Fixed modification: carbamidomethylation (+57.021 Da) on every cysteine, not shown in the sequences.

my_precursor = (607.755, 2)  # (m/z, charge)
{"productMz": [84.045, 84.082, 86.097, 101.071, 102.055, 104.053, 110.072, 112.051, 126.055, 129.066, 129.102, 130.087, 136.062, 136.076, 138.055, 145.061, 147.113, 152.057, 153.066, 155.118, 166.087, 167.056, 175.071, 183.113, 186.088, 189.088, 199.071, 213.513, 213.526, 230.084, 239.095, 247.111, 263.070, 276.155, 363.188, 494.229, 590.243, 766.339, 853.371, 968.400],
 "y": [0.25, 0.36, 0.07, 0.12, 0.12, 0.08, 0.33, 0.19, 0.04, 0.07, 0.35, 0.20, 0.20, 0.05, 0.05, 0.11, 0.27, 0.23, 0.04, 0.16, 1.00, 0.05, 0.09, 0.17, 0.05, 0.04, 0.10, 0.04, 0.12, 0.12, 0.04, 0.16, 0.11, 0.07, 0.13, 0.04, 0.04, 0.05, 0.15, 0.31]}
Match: VM(+15.99)DSSGQMSEK, probability 0.99
Calculated mass: 1213.4955 Da | Intensity explained: 46% | Bond coverage: 7 of 10 | Observed mass: 1213.495 Da | Residues whose order the peaks leave open: V1-M2, S5-Q7
Fragment annotation:
84.082: imm(K-NH3)
129.102: y1-H2O
968.400: y9
147.113: y1
84.045: imm(E-H2O)
130.087: y1-NH3
183.113: b2-CH4SO
247.111: b2
853.371: y8
363.188: y3
102.055: imm(E)
101.071: imm(Q)
104.053: imm(M)
276.155: y2
766.339: y7
494.229: y4

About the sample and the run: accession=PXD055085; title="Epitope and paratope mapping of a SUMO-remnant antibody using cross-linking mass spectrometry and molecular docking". Peptides were generated by digestion with trypsin. Peptide fragmentation: HCD.